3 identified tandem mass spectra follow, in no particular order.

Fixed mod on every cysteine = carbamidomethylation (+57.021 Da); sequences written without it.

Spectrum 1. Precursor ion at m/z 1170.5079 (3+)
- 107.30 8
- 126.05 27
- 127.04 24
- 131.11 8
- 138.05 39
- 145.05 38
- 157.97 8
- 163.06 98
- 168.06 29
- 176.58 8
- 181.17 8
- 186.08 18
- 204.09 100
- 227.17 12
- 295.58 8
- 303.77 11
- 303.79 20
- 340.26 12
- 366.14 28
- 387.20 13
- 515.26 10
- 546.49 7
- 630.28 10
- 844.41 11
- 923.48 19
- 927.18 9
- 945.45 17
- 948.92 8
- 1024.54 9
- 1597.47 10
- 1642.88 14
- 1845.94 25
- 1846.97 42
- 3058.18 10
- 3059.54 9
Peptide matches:
1) ILLMN(HexNAc2Hex9)LTTLDQPDR as its M+2 isotope (90%)
Formula: C141H239N21O78S; Share of listed intensity explained: 49%; Stretches of unproven order: M4-L6, T8-L9, P12-R14
Labelled peaks:
- 107.30 8 (?)
- 126.05 27 (?)
- 127.04 24 (?)
- 131.11 8 (?)
- 138.05 39 (HexNAc fragment)
- 145.05 38 (?)
- 157.97 8 (?)
- 163.06 98 (?)
- 168.06 29 (HexNAc-2H2O)
- 176.58 8 (?)
- 181.17 8 (?)
- 186.08 18 (HexNAc-H2O)
- 204.09 100 (HexNAc)
- 227.17 12 (b2+)
- 295.58 8 (?)
- 303.77 11 (?)
- 303.79 20 (?)
- 340.26 12 (b3+)
- 366.14 28 (HexHexNAc)
- 387.20 13 (y3+)
- 515.26 10 (y4+)
- 546.49 7 (?)
- 630.28 10 (y5+)
- 844.41 11 (y7+)
- 923.48 19 (Y1++)
- 927.18 9 (?)
- 945.45 17 (y8+)
- 948.92 8 (?)
- 1024.54 9 (?)
- 1597.47 10 (?)
- 1642.88 14 (Y0+)
- 1845.94 25 (Y1+)
- 1846.97 42 (?)
- 3058.18 10 (?)
- 3059.54 9 (?)

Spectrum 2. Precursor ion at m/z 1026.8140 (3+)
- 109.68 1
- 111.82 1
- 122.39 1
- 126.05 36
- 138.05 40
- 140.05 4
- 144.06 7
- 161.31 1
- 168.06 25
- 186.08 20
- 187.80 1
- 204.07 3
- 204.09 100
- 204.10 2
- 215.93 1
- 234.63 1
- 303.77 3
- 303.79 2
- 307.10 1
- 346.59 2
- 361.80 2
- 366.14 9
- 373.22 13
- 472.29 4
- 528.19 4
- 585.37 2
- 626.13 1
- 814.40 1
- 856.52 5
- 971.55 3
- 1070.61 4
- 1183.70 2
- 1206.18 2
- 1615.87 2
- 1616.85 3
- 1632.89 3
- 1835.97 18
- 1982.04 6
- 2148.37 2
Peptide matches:
1) YN(HexNAc4Hex3Fuc1)ATLVDGTLLVPTR as its M+1 isotope (90%)
Formula: C129H213N23O62; Share of listed intensity explained: 78%; Stretches of unproven order: Y1-T4, G8-L10, P13-R15
Labelled peaks:
- 109.68 1 (?)
- 111.82 1 (?)
- 122.39 1 (?)
- 126.05 36 (?)
- 138.05 40 (HexNAc fragment)
- 140.05 4 (?)
- 144.06 7 (HexNAc fragment)
- 161.31 1 (?)
- 168.06 25 (HexNAc-2H2O)
- 186.08 20 (HexNAc-H2O)
- 187.80 1 (?)
- 204.07 3 (?)
- 204.09 100 (HexNAc)
- 204.10 2 (?)
- 215.93 1 (?)
- 234.63 1 (?)
- 303.77 3 (?)
- 303.79 2 (?)
- 307.10 1 (?)
- 346.59 2 (?)
- 361.80 2 (?)
- 366.14 9 (HexHexNAc)
- 373.22 13 (y3+)
- 472.29 4 (y4+)
- 528.19 4 (Hex2HexNAc)
- 585.37 2 (y5+)
- 626.13 1 (?)
- 814.40 1 (?)
- 856.52 5 (y8+)
- 971.55 3 (y9+)
- 1070.61 4 (y10+)
- 1183.70 2 (y11+)
- 1206.18 2 (?)
- 1615.87 2 (?)
- 1616.85 3 (?)
- 1632.89 3 (Y0+)
- 1835.97 18 (Y1+)
- 1982.04 6 (Y1+Fuc+)
- 2148.37 2 (?)

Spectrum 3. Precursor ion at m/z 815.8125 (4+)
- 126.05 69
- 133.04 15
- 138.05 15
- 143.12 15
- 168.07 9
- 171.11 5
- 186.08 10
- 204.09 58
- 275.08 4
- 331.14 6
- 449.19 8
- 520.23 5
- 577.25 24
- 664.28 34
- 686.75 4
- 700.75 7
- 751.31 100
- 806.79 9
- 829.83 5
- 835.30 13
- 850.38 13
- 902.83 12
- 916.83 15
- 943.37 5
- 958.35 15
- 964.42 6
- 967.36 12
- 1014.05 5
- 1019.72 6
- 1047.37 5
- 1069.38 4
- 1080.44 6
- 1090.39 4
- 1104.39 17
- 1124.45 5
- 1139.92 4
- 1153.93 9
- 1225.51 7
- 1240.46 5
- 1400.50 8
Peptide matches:
1) AVCCSDHIHCCPNGYTCDVSSGACNR and O-linked sugar of composition HexNAc1 (+203.079 Da), position not fixed by the fragments (90%)
Labelled peaks:
- 126.05 69 (?)
- 133.04 15 (immonium C(cam))
- 138.05 15 (HexNAc fragment)
- 143.12 15 (a2+)
- 168.07 9 (HexNAc-2H2O)
- 171.11 5 (b2+)
- 186.08 10 (HexNAc-H2O)
- 204.09 58 (HexNAc)
- 275.08 4 (int. CN)
- 331.14 6 (b3+)
- 449.19 8 (y3+)
- 520.23 5 (y4+)
- 577.25 24 (y5+)
- 664.28 34 (y6+)
- 686.75 4 (?)
- 700.75 7 (b11++)
- 751.31 100 (y7+)
- 806.79 9 (?)
- 829.83 5 (?)
- 835.30 13 (?)
- 850.38 13 (y8+)
- 902.83 12 (?)
- 916.83 15 (?)
- 943.37 5 (b8+)
- 958.35 15 (b16-NH3++)
- 964.42 6 (?)
- 967.36 12 (?)
- 1014.05 5 (?)
- 1019.72 6 (Y0+++)
- 1047.37 5 (?)
- 1069.38 4 (?)
- 1080.44 6 (b9+)
- 1090.39 4 (?)
- 1104.39 17 (b18++)
- 1124.45 5 (?)
- 1139.92 4 (?)
- 1153.93 9 (b19++)
- 1225.51 7 (?)
- 1240.46 5 (b10+)
- 1400.50 8 (b11+)

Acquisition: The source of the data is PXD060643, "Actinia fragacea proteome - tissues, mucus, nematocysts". The analysed material came from Actinia fragacea. Proteome survey of the sea anemone Actinia fragacea, comparing the venomous nematocyst extract with four tissues (acrorhagi, tentacles, mesenteric filaments, column) and mucus secretion. Nematocysts were isolated from pooled tentacles of specimen batches, and tissues and mucus were dissected from three specimens, to catalogue toxins, antimicrobial peptides and other bioactive proteins. Experimental condition: extract: SDT buffer protein extract, trypsin digest. Proteins were proteolysed with trypsin. Acquisition: HCD on Q Exactive HF.